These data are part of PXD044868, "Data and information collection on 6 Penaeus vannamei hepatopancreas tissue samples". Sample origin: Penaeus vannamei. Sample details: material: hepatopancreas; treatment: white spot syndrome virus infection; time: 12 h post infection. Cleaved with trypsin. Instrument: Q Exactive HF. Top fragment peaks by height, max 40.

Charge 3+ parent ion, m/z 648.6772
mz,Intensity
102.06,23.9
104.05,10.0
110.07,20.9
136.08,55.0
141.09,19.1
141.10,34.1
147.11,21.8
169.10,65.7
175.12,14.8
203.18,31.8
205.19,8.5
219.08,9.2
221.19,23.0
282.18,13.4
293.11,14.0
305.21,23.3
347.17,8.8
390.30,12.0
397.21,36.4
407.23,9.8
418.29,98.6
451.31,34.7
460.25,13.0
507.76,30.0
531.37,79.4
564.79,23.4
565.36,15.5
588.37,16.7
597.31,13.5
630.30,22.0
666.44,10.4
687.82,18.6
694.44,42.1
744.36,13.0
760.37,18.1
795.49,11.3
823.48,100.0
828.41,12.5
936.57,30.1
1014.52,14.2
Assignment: [+304.2054]-IFFEETIYHLGDR
Estimated confidence: 99%
Modified residues: an iTRAQ 8-plex tag on the N-terminus
Elemental formula: C84[13C]7H134N21[15N]O25
Calculated monoisotopic mass: 1943.0096 Da
Explained intensity: 27%
Bonds covered: 7 of 12
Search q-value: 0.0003
Organism: Penaeus vannamei
Neutral mass: 1943.010 Da
Fragment ions: 418.29 -> b1, 136.08 -> immonium Y, 102.06 -> immonium E, 110.07 -> immonium H, 760.37 -> y6, 565.36 -> b2, 175.12 -> y1, 597.31 -> y5, 460.25 -> y4, 390.30 -> a1, 347.17 -> y3